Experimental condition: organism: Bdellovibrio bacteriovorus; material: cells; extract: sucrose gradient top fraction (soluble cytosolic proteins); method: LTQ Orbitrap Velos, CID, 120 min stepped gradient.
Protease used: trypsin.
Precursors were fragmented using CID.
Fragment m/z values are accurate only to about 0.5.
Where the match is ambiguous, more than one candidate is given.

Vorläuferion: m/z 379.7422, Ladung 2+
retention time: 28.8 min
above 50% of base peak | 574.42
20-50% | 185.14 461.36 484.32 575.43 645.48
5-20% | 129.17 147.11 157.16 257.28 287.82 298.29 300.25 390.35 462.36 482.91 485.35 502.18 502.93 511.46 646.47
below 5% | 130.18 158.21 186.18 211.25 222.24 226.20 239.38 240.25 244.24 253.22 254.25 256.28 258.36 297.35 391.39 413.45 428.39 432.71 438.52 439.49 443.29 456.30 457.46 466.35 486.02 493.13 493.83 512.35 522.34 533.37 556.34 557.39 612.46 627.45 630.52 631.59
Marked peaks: {"y5": 574.42, "b5": 484.32, "y4": 461.36, "b2": 185.14, "y5 M+1": 575.43, "y6": 645.48, "a2": 157.16, "y1-H2O": 129.17, "y5++": 287.82, "y2-H2O": 257.28, "b5 M+1": 485.35, "y1": 147.11, "y6 M+1": 646.47, "b3": 298.29, "y3": 390.35, "y4 M+1": 462.36, "a5": 456.30, "y5-H2O": 556.34, "y4-H2O": 443.29, "b5-H2O": 466.35, "y3 M+1": 391.39}
Peptide call: LALADKK
Estimated confidence: 98%
Modified residues: none
Intensity explained: 80%
Bond coverage: 6 of 6
Protein match: oxoglutarate dehydrogenase (succinyl-transferring) (sucA, Q6MJP2)
Residues: 155-161
Residues the ladder does not order: none